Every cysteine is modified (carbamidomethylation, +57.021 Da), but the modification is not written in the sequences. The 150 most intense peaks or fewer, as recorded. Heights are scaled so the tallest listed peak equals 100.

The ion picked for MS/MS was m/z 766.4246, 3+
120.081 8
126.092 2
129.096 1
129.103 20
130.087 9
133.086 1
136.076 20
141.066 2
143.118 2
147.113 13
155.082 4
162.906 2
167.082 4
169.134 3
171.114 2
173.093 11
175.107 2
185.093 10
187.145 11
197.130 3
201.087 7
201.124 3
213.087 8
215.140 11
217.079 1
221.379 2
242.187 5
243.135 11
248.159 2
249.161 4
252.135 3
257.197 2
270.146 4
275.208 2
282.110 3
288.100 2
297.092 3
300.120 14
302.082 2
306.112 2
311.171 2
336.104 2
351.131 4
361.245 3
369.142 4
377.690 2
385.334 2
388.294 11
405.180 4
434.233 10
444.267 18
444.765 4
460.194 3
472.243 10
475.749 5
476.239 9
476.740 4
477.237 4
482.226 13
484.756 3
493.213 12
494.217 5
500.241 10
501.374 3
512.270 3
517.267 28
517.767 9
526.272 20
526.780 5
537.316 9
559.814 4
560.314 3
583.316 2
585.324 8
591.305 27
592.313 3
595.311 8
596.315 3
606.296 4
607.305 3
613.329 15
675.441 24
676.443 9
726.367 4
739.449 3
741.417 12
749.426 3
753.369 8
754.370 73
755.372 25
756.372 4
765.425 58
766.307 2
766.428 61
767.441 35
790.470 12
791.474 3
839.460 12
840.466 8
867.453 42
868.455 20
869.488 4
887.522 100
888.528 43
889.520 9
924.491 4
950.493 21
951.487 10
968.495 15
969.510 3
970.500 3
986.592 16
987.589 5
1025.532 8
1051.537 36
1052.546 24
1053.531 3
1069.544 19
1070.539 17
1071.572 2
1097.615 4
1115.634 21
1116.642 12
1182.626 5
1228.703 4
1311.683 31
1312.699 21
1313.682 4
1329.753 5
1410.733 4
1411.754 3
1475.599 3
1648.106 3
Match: RTWFYITTIEVPDSSILKK
Chance of being right: 99%
Elemental formula: C108H169N25O30 | Calculated monoisotopic mass: 2296.2467 Da | Explained intensity: 68% | Bonds covered: 14 of 18 | Protein match: DENN domain-containing protein 10 (DENND10, Q8TCE6) | Protein positions: 66-84 | Organism: Homo sapiens | Residues whose order the peaks leave open: R1-F4
Fragment ions:
120.081 → imm F
129.103 → y1-H2O
130.087 → y1-NH3
136.076 → imm Y
147.113 → y1
169.134 → internal VP-CO
185.093 → internal PD-CO
187.145 → internal IT-CO
197.130 → internal VP
201.124 → internal SI
213.087 → internal PD
215.140 → internal IT
242.187 → internal LK
243.135 → internal IE
257.197 → y2-H2O
275.208 → y2
282.110 → internal PDS-H2O
300.120 → internal PDS
377.690 → b5²⁺
388.294 → y3
434.233 → b6²⁺
444.267 → y8²⁺
444.765 → y8²⁺+i
475.749 → b7-H2O²⁺
476.239 → b7-NH3²⁺
476.740 → b7-NH3²⁺+i
477.237 → b7-NH3²⁺+2i
484.756 → b7²⁺
501.374 → y4
526.272 → b8-H2O²⁺
583.316 → b9-NH3²⁺
591.305 → b4
592.313 → b4+i
675.441 → y6
676.443 → y6+i
754.370 → b5
755.372 → b5+i
756.372 → b5+2i
766.428 → prec³⁺
790.470 → y7
791.474 → y7+i
839.460 → a6
840.466 → a6+i
867.453 → b6
868.455 → b6+i
887.522 → y8
888.528 → y8+i
950.493 → b7-H2O
968.495 → b7
986.592 → y9
987.589 → y9+i
1051.537 → b8-H2O
1052.546 → b8-H2O+i
1069.544 → b8
1070.539 → b8+i
1097.615 → y10-H2O
1115.634 → y10
1116.642 → y10+i
1182.626 → b9
1228.703 → y11
1311.683 → b10
1329.753 → y12
1410.733 → b11

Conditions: Taxonomy: Homo sapiens. The sample was digested using trypsin. Acquired with HCD fragmentation.